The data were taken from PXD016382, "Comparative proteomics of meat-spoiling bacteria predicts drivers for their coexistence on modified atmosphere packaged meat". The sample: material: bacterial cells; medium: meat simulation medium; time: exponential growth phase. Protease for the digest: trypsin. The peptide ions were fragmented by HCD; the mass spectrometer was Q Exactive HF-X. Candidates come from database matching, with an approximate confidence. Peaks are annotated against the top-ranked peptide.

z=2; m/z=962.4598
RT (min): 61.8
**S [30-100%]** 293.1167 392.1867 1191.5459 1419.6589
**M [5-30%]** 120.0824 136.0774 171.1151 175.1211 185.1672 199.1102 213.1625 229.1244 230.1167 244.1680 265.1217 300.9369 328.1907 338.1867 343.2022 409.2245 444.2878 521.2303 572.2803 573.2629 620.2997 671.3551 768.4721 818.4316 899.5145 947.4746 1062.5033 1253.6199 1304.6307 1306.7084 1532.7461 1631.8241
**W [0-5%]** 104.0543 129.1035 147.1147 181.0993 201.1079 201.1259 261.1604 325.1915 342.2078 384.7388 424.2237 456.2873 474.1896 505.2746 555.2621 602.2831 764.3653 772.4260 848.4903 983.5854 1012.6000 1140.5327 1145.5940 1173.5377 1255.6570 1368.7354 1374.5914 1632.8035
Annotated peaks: F immonium = 120.08, Y immonium = 136.08, y1+ = 175.12, internal VL-CO = 185.17, internal VL = 213.16, a2+ = 265.12, b2+ = 293.12, internal VLD = 328.19, y2+ = 338.19, internal EVL = 342.21, b3+ = 392.19, y3+ = 409.22, b4+ = 505.27, y4-NH3+ = 555.26, b5+ = 620.30, y5+ = 671.36, y6+ = 818.43, y7+ = 947.47, y8+ = 1062.50, y9-H2O+ = 1173.54, y9+ = 1191.55, y10+ = 1304.63, y11+ = 1419.66, y12+ = 1532.75, y13+ = 1631.82
Putative peptide: YEVLDLEDEFVYAYR - probable, 90%
PTMs: none
Elemental formula: C90H126N18O29
Theoretical neutral mass: 1922.8938 Da
Precursor mass error: +5.8 ppm
Explained intensity: 68%
Cleavages seen: 12 of 14
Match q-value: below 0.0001
Observed mass: 1922.905 Da
Residues whose order the peaks leave open: Y1-E2, V11-Y12